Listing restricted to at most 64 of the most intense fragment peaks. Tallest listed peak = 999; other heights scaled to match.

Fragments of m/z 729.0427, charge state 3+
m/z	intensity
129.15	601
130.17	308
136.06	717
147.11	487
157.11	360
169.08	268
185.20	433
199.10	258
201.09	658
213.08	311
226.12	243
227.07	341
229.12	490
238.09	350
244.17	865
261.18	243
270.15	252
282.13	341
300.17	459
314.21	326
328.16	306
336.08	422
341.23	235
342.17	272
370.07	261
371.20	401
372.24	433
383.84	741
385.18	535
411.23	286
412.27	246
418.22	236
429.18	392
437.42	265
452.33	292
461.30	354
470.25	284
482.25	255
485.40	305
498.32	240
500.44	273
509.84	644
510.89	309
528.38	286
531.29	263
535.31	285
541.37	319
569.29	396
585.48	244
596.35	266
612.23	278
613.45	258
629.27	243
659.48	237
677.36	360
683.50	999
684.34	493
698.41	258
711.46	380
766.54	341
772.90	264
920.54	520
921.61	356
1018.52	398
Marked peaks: 147.11 y(1) +K | 244.17 y(2) +P | 372.24 y(4) +GA | 485.40 y(5) +I | 683.50 y(7) +PT | 342.17 y(7)^2 | 1018.52 y(10) +PGT(+79.97) | 157.11 b(2) +GV | 270.15 b(3) +I | 385.18 b(4) +D | 498.32 b(5) +L | 569.29 b(6) +A | 698.41 b(7) +E | 226.12 y(2)-H2O | 766.54 y(8)-H3PO4 | 920.54 y(10)-H3PO4 | 129.15 a(2) or y(1)-H2O | 684.34 y(7) iso1 | 921.61 y(10)-H3PO4 iso1
Peptide matches:
  GVIDLAEVEAVAPGT(+79.97)PTIGAPK, probability 98%
Precursor mass error: -0.8 ppm | Bond coverage: 12 of 21 | Order not shown by the fragments: G1-V2, V8-A12, P13-T15, P16-T17, G19-A20

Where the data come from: Source organism: Mus musculus. The peptides were measured on Orbitrap Fusion Lumos. Fragment tolerance: 0.5 m/z.